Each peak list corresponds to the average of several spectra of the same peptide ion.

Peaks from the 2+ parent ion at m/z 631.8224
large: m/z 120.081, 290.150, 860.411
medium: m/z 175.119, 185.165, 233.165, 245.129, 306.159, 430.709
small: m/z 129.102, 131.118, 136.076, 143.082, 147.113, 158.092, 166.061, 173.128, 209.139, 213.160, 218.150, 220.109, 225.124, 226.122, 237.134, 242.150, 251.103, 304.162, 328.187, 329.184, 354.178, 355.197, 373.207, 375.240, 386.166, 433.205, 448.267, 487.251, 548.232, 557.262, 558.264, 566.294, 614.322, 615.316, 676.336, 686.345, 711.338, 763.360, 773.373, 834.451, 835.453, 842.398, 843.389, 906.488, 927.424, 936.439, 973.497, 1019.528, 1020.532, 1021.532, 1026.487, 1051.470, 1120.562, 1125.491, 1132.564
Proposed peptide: AAFIPSKDEER
Chance of being right: 99%
Chemical formula: C55H87N15O19 | Monoisotopic mass: 1261.6303 Da | Explained intensity: 61% | Backbone bonds with an ion: 8 of 10
Peak annotations: 175.119 [y1]; 304.162 [y2]; 433.205 [y3]; 548.232 [y4]; 763.360 [y6]; 860.411 [y7]; 430.709 [y7^2]; 973.497 [y8]; 487.251 [y8^2]; 1120.562 [y9]; 143.082 [b2]; 290.150 [b3]; 158.092 [y1-NH3]; 842.398 [y7-H2O]; 843.389 [y7-NH3]; 557.262 [internal PSKDE]; 120.081 [imm. F]

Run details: Sample from Escherichia coli. Spectra were acquired by HCD fragmentation.